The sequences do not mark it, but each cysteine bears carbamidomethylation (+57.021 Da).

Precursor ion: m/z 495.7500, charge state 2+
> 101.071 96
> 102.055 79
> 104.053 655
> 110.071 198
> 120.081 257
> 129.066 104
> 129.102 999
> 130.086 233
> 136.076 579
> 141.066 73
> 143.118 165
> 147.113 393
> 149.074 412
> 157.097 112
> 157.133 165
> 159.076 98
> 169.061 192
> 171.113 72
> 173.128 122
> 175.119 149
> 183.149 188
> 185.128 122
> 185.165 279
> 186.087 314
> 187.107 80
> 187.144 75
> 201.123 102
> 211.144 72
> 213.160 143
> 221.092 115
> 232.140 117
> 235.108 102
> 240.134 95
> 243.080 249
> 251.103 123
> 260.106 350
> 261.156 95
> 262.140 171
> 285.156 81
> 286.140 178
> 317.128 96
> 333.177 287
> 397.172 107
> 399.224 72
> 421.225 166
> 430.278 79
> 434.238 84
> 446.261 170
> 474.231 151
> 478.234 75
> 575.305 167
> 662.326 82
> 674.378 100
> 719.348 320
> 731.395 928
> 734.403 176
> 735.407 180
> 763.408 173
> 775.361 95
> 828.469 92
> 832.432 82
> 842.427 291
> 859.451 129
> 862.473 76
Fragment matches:
mz,ion
101.071,immonium Q
102.055,immonium E
104.053,immonium M
129.102,y1-H2O
130.086,y1-NH3
147.113,y1
243.080,b2-NH3
260.106,b2
262.140,y2
285.156,int(QGV)
286.140,int(GVE)
317.128,b3
333.177,y3
399.224,int(GVEI)
421.225,y8-H2O(2+)
446.261,y4
575.305,y5
674.378,y6
731.395,y7
842.427,y8-NH3
859.451,y8
Peptide call: MQGVEIADK
Probability correct: 0.99
Other candidates: none close
Chemical formula: C41H71N11O15S; Calculated monoisotopic mass: 989.4852 Da; Explained intensity: 48%; Backbone bonds with an ion: 8 of 8; Measured neutral mass: 989.485 Da; Residues the ladder does not order: none

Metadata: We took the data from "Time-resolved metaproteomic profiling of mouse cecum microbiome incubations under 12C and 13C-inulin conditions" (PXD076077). The peptides result from digestion with trypsin. MS2 spectra: HCD, acquired on Orbitrap Fusion.